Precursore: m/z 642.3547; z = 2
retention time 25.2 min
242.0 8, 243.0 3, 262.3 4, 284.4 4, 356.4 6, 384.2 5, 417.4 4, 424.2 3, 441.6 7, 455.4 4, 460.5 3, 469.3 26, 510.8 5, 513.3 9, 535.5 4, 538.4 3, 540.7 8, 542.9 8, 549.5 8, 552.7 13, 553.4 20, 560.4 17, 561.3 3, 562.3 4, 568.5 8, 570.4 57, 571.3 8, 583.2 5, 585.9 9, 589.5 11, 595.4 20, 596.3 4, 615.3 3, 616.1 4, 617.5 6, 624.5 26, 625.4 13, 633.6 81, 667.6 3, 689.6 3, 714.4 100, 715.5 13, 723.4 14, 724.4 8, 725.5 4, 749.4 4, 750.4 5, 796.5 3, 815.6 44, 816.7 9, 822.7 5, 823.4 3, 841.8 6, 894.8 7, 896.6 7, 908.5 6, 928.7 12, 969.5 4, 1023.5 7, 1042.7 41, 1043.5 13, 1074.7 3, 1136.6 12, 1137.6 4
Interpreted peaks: 417.4 (y3), 617.5 (y5), 714.4 (y6), 815.6 (y7), 928.7 (y8), 1042.7 (y9), 585.9 (y10++), 242.0 (b2), 356.4 (b3), 469.3 (b4), 570.4 (b5), 667.6 (b6), 796.5 (b7), 553.4 (b5-NH3), 633.6 (parent-H2O++), 571.3 (b5 M+1), 715.5 (y6 M+1), 816.7 (y7 M+1), 1043.5 (y9 M+1)
Possible sequences:
- IQNLTPEAIER [confident, 99%]
Mods: none
Elemental formula: C55H94N16O19
Intensity explained: 60%
Cleavages seen: 8 of 10
Precursor neutral mass: 1282.695 Da
Peptide ends: one end was not made by the enzyme
Stretches of unproven order: I9-R11

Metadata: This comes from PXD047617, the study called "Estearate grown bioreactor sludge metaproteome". The sample: organism: bioreactor sludge metagenome; material: anaerobic bioreactor sludge; extract: SDS-PAGE gel fraction, trypsin digest; method: nanoLC-MS/MS, LTQ-Orbitrap. Protein digestion was performed with trypsin. Fragmented using CID. The fragment scans are low resolution (about ±0.5 m/z).